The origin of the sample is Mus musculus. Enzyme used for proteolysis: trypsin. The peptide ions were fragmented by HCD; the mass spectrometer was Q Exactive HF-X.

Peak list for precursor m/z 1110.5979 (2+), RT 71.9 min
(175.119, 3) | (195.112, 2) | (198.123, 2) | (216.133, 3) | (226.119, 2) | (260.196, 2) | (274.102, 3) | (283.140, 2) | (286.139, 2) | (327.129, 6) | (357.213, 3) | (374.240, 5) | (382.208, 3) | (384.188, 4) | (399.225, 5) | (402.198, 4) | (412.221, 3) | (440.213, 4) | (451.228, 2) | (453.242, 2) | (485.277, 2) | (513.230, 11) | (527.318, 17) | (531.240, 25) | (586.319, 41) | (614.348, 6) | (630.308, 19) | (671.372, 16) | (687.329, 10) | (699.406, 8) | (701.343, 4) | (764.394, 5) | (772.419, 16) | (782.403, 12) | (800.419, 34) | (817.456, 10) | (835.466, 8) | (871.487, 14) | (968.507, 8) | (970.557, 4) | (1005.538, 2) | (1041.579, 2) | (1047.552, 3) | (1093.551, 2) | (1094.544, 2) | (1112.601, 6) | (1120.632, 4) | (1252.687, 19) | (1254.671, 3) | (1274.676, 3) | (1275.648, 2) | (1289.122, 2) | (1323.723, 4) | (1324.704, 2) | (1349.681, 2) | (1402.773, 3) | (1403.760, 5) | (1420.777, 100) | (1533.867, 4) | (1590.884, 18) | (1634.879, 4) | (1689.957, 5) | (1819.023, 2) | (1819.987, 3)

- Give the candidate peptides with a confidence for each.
  (ac)-SGSKEVGIPAPNAVATLPDNIK
Estimated confidence: 99%

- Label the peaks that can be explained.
  int SK-H2O = 198.123; int SK = 216.133; y2 = 260.196; b3 = 274.102; int APN = 283.140; int EVG = 286.139; int PDN = 327.129; y3-NH3 = 357.213; y3 = 374.240; int PNAV = 382.208; b4-H2O = 384.188; int EVGI = 399.225; b4 = 402.198; int LPDN = 440.213; int PAPNA = 451.228; int PNAVA = 453.242; b5-H2O = 513.230; b5 = 531.240; y5 = 586.319; b6 = 630.308; b7 = 687.329; y6 = 699.406; a8 = 772.419; b8-H2O = 782.403; b8 = 800.419; y8 = 871.487; b10 = 968.507; y9 = 970.557; y10 = 1041.579; b11-H2O = 1047.552; y12 = 1252.687; y13 = 1323.723; y14-H2O = 1402.773; y14-NH3 = 1403.760; y14 = 1420.777; y15 = 1533.867; y16 = 1590.884; b17 = 1634.879; y17 = 1689.957

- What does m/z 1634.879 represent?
  The ion at m/z 1634.879 is b17, corresponding to the first 17 residues (SGSKEVGIPAPNAVATL), charge 1+.

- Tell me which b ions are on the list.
  b3, b4, b5, b6, b7, b8, b10 and b17.